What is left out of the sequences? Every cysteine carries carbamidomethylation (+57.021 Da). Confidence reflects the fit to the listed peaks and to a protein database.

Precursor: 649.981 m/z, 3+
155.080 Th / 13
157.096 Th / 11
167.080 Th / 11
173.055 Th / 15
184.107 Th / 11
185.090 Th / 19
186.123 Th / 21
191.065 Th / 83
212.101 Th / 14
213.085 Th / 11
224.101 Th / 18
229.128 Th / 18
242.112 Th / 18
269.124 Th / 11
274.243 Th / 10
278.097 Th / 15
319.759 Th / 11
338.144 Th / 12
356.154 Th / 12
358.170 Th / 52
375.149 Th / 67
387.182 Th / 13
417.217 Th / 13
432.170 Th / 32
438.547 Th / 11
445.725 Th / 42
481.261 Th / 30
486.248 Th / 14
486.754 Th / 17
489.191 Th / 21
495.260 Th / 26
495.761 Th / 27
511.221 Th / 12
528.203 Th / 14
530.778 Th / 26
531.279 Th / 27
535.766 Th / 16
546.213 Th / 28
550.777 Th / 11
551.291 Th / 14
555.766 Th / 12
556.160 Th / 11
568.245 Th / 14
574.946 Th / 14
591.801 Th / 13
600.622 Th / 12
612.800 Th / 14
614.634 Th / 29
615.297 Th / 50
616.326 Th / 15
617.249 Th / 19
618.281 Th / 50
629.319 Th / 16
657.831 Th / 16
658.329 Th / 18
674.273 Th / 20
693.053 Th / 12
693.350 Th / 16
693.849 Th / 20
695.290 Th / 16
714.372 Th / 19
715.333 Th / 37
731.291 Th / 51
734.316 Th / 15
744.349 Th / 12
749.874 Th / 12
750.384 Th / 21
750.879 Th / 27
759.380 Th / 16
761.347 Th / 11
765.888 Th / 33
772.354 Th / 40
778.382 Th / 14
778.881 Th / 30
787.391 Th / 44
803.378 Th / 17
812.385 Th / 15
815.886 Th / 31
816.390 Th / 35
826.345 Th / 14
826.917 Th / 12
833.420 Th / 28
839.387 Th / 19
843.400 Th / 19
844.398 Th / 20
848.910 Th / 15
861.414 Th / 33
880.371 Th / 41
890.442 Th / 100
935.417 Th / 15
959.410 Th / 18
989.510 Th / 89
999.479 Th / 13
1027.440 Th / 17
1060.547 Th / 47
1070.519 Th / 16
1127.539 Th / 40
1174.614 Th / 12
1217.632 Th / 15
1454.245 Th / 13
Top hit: KGPGPGGPGGAGVAR[Deamidated]GGAGGGPSGD
Estimated confidence: 0.90
PTMs: citrullination on R15
Elemental formula: C79H126N28O30
Calculated monoisotopic mass: 1946.9195 Da
Matched intensity: 53%
Bonds covered: 15 of 24
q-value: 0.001
From protein: Neurogranin (NRGN, Q92686)
Organism: Homo sapiens
Stretches of unproven order: K1-G2, P3-G7, P8-A11, G24-D25
Identified fragments: 155.080 = int GP, 157.096 = int GV, 167.080 = int PS-H2O, 173.055 = y2-H2O, 185.090 = int PS, 186.123 = b2, 191.065 = y2, 212.101 = int GPG, 224.101 = int GPS-H2O, 229.128 = int AR[Deamidated], 242.112 = int GPS, 269.124 = int GPGG, 278.097 = y3, 375.149 = y4, 417.217 = b11++, 432.170 = y5, 445.725 = b12++, 489.191 = y6, 495.260 = b13++, 495.761 = b13++ isotope, 528.203 = y7-H2O, 530.778 = b14++, 531.279 = b14++ isotope, 546.213 = y7, 551.291 = b7, 617.249 = y8, 629.319 = b16-NH3++, 657.831 = b17-NH3++, 658.329 = b17-NH3++ isotope, 674.273 = y9, 693.350 = b18-NH3++, 693.849 = b18-NH3++ isotope, 731.291 = y10, 749.874 = b20-H2O++, 778.382 = b21-H2O++, 778.881 = b21-NH3++, 787.391 = b21++, 816.390 = b11-NH3, 826.917 = b22-H2O++, 833.420 = b11, 890.442 = b12, 959.410 = y12, 989.510 = b13, 1060.547 = b14, 1217.632 = b15

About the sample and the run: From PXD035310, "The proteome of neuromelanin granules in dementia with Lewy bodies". Taxonomy: Homo sapiens. Peptides were produced with trypsin as the protease. Precursors were fragmented using HCD; instrument: Orbitrap Fusion Lumos.